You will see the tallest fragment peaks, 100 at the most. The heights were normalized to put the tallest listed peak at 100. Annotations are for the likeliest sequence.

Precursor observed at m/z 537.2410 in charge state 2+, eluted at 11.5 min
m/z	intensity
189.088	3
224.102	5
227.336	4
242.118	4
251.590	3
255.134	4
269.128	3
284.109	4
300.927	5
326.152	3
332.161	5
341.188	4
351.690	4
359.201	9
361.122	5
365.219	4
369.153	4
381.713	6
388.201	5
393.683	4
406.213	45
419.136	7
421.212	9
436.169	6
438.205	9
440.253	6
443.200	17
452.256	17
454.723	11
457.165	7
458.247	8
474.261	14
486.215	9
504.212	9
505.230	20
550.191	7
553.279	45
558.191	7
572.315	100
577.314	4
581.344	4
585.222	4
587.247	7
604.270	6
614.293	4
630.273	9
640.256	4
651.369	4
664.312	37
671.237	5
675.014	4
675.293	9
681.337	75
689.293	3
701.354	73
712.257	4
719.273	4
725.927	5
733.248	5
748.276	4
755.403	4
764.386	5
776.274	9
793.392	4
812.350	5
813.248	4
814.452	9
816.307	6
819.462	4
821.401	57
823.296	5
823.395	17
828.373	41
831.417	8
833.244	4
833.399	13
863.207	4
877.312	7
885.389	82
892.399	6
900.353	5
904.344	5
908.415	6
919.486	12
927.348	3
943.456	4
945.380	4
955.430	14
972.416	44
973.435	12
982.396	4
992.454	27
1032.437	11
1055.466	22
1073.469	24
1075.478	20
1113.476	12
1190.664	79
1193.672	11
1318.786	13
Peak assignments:
189.088	b(2)
388.201	y(3)-H2O
406.213	y(3)
443.200	y(7)^2+
553.279	y(4)
604.270	b(6)-CH4SO
664.312	y(5)-NH3
681.337	y(5)
821.401	y(7)-CH4SO
828.373	y(6)
885.389	y(7)
972.416	y(8)
1073.469	precursor
Proposed sequence: TSGM(+15.99)QFC(+57.02)VK
How sure: near certain
Lower-ranked matches: none in contention
PTMs: oxidation on M4 and carbamidomethylation on C7
Chemical formula: C44H72N12O15S2
Precursor error: -0.7 ppm
Backbone bonds with an ion: 6 of 8
From protein: Complement C5 (C5, P01031)
Observed mass: 1072.467 Da
Stretches of unproven order: C7-K9

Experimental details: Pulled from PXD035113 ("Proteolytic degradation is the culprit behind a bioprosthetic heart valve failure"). The sample was prepared from Homo sapiens. The protein sample was treated with trypsin for digestion. The spectra were recorded on maXis.